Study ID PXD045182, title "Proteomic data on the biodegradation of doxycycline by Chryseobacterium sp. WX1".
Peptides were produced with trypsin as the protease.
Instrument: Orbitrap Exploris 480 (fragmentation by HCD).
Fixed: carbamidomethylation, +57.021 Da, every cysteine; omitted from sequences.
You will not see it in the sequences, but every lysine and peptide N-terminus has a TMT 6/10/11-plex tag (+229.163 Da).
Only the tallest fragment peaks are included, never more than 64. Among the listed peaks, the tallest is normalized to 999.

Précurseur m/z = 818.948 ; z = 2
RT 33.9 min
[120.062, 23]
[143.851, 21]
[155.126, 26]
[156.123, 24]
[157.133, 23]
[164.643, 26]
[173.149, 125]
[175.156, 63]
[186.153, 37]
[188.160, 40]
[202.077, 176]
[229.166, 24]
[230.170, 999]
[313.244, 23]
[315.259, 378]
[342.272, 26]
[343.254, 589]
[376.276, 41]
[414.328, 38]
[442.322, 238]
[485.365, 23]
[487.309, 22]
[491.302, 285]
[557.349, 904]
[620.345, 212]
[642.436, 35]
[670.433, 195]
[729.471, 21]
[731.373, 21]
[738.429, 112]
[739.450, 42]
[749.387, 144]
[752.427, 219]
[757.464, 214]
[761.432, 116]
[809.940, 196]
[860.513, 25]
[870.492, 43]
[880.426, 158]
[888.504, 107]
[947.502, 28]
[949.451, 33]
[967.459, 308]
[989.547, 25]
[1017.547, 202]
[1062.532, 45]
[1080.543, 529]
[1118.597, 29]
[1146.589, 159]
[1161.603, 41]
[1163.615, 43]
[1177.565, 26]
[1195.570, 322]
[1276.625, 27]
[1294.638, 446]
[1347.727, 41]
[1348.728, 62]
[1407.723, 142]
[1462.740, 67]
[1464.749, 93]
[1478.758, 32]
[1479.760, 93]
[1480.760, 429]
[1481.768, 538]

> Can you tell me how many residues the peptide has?
10 amino acid residues.

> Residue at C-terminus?
Aspartate [D].

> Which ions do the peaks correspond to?
| m/z | ion |
|---|---|
| 230.170 | tag ion |
| 315.259 | a(1) |
| 343.254 | b(1) |
| 414.328 | a(2) |
| 442.322 | b(2) |
| 487.309 | EK internal |
| 491.302 | y(2) |
| 557.349 | b(3) |
| 620.345 | y(3) |
| 642.436 | a(4) |
| 670.433 | b(4) |
| 729.471 | a(5) |
| 731.373 | y(4)-H2O |
| 739.450 | b(5)-H2O |
| 749.387 | y(4) |
| 752.427 | b(9)^2+ |
| 757.464 | b(5) |
| 809.940 | prec-H2O^2+ |
| 860.513 | a(6) |
| 870.492 | b(6)-H2O |
| 880.426 | y(5) |
| 888.504 | b(6) |
| 949.451 | y(6)-H2O |
| 967.459 | y(6) |
| 989.547 | a(7) |
| 1017.547 | b(7) |
| 1062.532 | y(7)-H2O |
| 1080.543 | y(7) |
| 1118.597 | a(8) |
| 1146.589 | b(8) |
| 1177.565 | y(8)-H2O |
| 1195.570 | y(8) |
| 1276.625 | y(9)-H2O |
| 1294.638 | y(9) |

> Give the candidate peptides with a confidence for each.
IVDLSMEEKD
Match probability: 0.99